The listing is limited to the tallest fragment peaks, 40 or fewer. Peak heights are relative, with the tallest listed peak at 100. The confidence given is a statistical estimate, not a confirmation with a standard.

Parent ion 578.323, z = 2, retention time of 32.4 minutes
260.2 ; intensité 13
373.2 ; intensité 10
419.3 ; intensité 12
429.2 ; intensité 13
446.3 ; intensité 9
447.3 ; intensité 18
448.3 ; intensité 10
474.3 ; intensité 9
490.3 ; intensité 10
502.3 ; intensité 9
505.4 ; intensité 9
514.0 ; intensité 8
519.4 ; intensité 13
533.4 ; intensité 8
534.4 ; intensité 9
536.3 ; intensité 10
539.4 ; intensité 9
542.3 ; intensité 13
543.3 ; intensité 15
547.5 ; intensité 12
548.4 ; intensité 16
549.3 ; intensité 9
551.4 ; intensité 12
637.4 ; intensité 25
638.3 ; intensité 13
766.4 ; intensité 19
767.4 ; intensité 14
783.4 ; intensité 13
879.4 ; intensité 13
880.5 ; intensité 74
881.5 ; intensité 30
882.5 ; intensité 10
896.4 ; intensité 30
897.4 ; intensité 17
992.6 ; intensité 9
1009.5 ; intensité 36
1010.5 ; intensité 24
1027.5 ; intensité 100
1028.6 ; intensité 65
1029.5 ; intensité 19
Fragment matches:
260.2  y2
536.3  y4
637.4  y5
880.5  y7
1027.5  y8
783.4  b6
896.4  b7
1009.5  b8
502.3  b4-NH3
879.4  b7-NH3
992.6  b8-NH3
373.2  b3-NH3 or y3
505.4  b8^2 or y8-H2O^2
519.4  b4 or y4-NH3
766.4  y6 or b6-NH3
638.3  y5+i
881.5  y7+i
897.4  b7+i
1028.6  y8+i
Best match: KFNETYLLK
Estimated probability: 0.99
Elemental formula: C55H86N12O15
Monoisotopic mass: 1154.6336 Da
Intensity explained: 66%
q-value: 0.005
Residues the ladder does not order: N3-E4

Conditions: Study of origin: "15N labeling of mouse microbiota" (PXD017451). The study follows the in vivo turnover of gut microbiota proteins in mice by feeding a 15N-labelled diet and collecting stool over 10 time points. Heavy-labelled samples were mixed 1:1 with an unlabelled day 0 reference and analysed by metaproteomics with protein stable isotope probing. Sample conditions: organism: Mus musculus gut microbiota; material: stool; treatment: 15N-labelled diet; mixture: labelled sample plus unlabelled day 0 reference. Protease used: trypsin. Instrument: LTQ Orbitrap Elite (fragmentation by CID). Fragment m/z values are accurate only to about 0.5.